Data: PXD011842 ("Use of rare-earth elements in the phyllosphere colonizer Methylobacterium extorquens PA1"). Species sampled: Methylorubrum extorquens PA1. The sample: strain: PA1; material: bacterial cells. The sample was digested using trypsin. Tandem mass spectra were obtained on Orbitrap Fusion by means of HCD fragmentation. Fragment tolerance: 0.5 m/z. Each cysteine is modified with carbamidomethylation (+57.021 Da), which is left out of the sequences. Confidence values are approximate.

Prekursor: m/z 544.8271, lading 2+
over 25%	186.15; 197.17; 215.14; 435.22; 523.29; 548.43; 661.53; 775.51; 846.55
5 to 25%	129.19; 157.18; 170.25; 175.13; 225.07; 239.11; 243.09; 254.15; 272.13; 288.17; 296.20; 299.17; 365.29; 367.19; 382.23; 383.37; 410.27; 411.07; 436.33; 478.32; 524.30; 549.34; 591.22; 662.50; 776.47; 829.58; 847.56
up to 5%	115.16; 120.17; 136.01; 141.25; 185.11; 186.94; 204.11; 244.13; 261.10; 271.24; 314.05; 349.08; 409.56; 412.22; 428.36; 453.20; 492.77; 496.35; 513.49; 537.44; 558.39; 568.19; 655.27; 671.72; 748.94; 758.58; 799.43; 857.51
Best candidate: EIANLLFLR
ID confidence: confident, 99%
PTMs: none
Cleavages seen: 7 of 8
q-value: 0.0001
Observed mass: 1087.640 Da
Annotation:
ion	m/z
imm F	120.17
y(1)-H2O	157.18
y(1)	175.13
a(2)	215.14
b(2)-H2O	225.07
b(2)	243.09
y(2)-NH3	271.24
y(2)	288.17
b(3)-H2O	296.20
b(3)	314.05
b(4)-H2O	410.27
b(4)	428.36
y(3)	435.22
y(3) isotope	436.33
b(5)-H2O	523.29
y(4)	548.43
y(4) isotope	549.34
y(5)	661.53
y(5) isotope	662.50
y(6)	775.51
y(6) isotope	776.47
y(7)-NH3	829.58
y(7)	846.55
y(7) isotope	847.56